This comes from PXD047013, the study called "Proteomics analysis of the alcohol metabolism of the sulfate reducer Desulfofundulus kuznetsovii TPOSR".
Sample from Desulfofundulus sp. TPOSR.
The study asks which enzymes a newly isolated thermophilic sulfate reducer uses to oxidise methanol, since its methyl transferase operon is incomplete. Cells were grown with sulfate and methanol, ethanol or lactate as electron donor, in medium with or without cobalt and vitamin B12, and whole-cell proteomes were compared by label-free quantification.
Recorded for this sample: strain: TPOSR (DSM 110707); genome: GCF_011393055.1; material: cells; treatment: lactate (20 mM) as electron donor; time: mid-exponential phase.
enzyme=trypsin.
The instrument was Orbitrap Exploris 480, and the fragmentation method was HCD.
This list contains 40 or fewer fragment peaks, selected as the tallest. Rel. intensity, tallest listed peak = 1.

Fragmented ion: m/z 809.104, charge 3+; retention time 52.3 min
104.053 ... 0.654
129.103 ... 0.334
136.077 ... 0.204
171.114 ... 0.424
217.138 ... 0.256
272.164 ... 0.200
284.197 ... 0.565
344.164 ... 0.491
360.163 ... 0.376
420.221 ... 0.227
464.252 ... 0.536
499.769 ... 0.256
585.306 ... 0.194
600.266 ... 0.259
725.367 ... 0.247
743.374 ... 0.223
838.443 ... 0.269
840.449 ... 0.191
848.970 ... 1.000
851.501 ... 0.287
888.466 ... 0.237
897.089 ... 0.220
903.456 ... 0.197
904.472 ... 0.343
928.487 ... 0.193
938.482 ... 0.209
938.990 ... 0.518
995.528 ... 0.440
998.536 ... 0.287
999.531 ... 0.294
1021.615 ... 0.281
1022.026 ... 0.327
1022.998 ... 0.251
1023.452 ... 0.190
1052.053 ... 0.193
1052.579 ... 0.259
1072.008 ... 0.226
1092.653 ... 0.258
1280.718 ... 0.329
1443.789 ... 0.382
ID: VALVSSGDPGVYGMAGLALEILHR (confidence 90%)
Modified residues: none; Formula: C108H177N29O32S; Intensity explained: 38%; Bonds covered: 9 of 23; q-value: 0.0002; Order not shown by the fragments: V1-A2, S5-D8, P9-V11, G13-M14, G16-L17, A18-R24
Peak identities:
104.053 imm. M
136.077 imm. Y
171.114 b2+
284.197 b3+
840.449 y16-NH3++
848.970 y16++
851.501 y7+
1021.615 y9+
1022.026 y20++
1092.653 y10+
1280.718 y12+
1443.789 y13+